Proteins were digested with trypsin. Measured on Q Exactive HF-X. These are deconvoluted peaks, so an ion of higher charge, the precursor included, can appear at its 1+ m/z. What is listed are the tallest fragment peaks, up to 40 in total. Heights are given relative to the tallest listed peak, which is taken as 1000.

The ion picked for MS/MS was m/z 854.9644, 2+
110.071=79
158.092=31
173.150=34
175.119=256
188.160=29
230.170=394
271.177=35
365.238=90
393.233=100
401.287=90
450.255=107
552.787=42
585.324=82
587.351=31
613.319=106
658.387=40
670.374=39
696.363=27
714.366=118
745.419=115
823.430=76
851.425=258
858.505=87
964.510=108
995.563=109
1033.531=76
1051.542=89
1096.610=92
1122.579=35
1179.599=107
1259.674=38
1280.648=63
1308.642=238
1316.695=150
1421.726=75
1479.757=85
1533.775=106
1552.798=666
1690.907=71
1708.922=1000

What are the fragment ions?
175.119 = y1 | 401.287 = y3 | 587.351 = y5 | 658.387 = y6 | 745.419 = y7 | 858.505 = y8 | 995.563 = y9 | 1096.610 = y10 | 1259.674 = y11 | 1316.695 = y12 | 393.233 = b1 | 450.255 = b2 | 613.319 = b3 | 714.366 = b4 | 851.425 = b5 | 964.510 = b6 | 1051.542 = b7 | 1122.579 = b8 | 1179.599 = b9 | 1308.642 = b10 | 1421.726 = b11 | 158.092 = y1-NH3 | 271.177 = y2-NH3 | 1033.531 = b7-H2O | 552.787 = b8-H2O^2 | 365.238 = a1 | 585.324 = a3 | 823.430 = a5 | 1280.648 = a10 | 1708.922 = parent | 110.071 = immonium H | 230.170 = cleaved tag

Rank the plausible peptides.
[TMT6plex]-YGYTHLSAGELLR (secure, 99%)

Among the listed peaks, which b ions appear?
b1, b2, b3, b4, b5, b6, b7, b8, b9, b10 and b11.